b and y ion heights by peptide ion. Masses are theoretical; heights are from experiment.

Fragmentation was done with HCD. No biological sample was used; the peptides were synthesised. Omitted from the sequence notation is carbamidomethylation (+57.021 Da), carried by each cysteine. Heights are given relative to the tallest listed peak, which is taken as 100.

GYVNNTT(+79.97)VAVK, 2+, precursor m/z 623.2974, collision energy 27
* mz:147.113, I:29, id:y1+
* mz:221.092, I:74, id:b2+
* mz:246.181, I:12, id:y2+
* mz:317.218, I:35, id:y3+
* mz:320.160, I:25, id:b3+
* mz:416.287, I:12, id:y4+
* mz:434.203, I:4, id:b4+
* mz:463.721, I:8, id:y8++
* mz:513.255, I:21, id:y9++
* mz:548.246, I:3, id:b5+
* mz:594.787, I:4, id:y10++
* mz:597.301, I:4, id:y5+
* mz:698.348, I:14, id:y6+
* mz:812.391, I:32, id:y7+
* mz:926.434, I:100, id:y8+
* mz:1025.503, I:37, id:y9+

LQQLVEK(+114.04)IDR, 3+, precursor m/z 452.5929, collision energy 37
* mz:175.119, I:100, id:y1+
* mz:242.150, I:60, id:b2+
* mz:290.146, I:50, id:y2+
* mz:370.208, I:43, id:b3+
* mz:403.230, I:73, id:y3+
* mz:437.243, I:5, id:y6++
* mz:483.293, I:11, id:b4+
* mz:645.368, I:58, id:y4+
* mz:774.410, I:82, id:y5+
* mz:873.479, I:54, id:y6+
* mz:986.563, I:29, id:y7+

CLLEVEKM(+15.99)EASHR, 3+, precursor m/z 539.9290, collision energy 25
* mz:175.119, I:5, id:y1+
* mz:274.122, I:21, id:b2+
* mz:373.666, I:2, id:y6++
* mz:387.206, I:9, id:b3+
* mz:399.210, I:4, id:y3+
* mz:437.714, I:4, id:y7++
* mz:470.247, I:5, id:y4+
* mz:502.235, I:5, id:y8++
* mz:516.249, I:4, id:b4+
* mz:551.769, I:14, id:y9++
* mz:574.770, I:2, id:b9++
* mz:599.290, I:4, id:y5+
* mz:616.290, I:32, id:y10++
* mz:672.832, I:100, id:y11++
* mz:729.375, I:9, id:y12++
* mz:746.325, I:4, id:y6+

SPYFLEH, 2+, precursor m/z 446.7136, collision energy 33
* mz:156.077, I:100, id:y1+
* mz:185.092, I:14, id:b2+
* mz:285.119, I:23, id:y2+
* mz:348.155, I:3, id:b3+
* mz:398.203, I:17, id:y3+
* mz:403.198, I:14, id:y6++
* mz:545.272, I:26, id:y4+
* mz:708.335, I:25, id:y5+
* mz:805.388, I:2, id:y6+